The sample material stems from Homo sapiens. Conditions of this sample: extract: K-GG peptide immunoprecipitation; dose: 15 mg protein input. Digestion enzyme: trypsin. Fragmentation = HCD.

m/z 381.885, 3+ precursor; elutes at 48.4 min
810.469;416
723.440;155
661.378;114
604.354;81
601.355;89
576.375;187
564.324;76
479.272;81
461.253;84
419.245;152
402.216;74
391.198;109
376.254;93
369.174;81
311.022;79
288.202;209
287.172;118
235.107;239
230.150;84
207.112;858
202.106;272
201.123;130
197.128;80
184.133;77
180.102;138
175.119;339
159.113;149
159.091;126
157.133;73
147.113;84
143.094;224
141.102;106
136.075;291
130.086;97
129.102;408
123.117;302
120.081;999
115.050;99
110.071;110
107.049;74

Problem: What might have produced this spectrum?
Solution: VSFSFSLTKK (0.99)

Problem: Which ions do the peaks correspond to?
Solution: {"120.08": "F immonium", "129.10": "y1-H2O", "130.09": "y1-NH3", "147.11": "y1", "159.11": "a2", "376.25": "y3", "479.27": "y8 2+", "576.38": "y5", "723.44": "y6", "810.47": "y7"}

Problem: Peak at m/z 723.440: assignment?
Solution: The ion y6 accounts for m/z 723.440: the last 6 residues (FSLTKK), charge 1+.

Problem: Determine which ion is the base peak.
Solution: m/z: 120.081 | Ion: F immonium | Description: the immonium ion of phenylalanine

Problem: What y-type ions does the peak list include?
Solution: y1, y3, y5, y6, y7 and y8.